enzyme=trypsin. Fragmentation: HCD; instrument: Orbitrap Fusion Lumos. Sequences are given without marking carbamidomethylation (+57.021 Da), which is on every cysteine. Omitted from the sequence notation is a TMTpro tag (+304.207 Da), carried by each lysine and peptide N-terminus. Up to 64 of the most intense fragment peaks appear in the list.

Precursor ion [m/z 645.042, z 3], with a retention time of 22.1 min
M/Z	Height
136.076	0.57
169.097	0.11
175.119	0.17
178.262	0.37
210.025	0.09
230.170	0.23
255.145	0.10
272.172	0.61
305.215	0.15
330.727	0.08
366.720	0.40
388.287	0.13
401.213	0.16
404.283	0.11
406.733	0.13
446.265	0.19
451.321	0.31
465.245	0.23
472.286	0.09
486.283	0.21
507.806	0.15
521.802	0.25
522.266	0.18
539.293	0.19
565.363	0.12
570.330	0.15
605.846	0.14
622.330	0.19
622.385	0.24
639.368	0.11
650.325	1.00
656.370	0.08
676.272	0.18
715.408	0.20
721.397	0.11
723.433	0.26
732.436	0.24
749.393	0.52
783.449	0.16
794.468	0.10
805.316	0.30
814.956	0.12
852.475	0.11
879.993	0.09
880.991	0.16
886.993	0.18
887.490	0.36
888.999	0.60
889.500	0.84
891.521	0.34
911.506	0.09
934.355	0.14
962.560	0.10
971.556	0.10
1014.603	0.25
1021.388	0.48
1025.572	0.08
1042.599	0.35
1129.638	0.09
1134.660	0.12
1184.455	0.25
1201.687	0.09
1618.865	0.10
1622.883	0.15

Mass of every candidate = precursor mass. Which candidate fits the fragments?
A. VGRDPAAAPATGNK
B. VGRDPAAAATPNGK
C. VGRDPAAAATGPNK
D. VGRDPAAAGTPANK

Answer: A
Matched b and y ions: 19 for A, 14 for B, 13 for C and 13 for D.

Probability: 0.99
Identified fragments: 451.321 = y1, 565.363 = y2, 622.385 = y3, 723.433 = y4, 794.468 = y5, 891.521 = y6, 446.265 = y6²⁺, 962.560 = y7, 1201.687 = y10, 404.283 = b1, 732.436 = b4, 366.720 = b4²⁺, 971.556 = b7, 486.283 = b7²⁺, 1042.599 = b8, 521.802 = b8²⁺, 570.330 = b9²⁺, 605.846 = b10²⁺, 656.370 = b11²⁺, 715.408 = b4-NH3, 406.733 = b5-NH3²⁺, 1025.572 = b8-NH3, 1014.603 = a8, 639.368 = parent-NH3³⁺, 305.215 = whole tag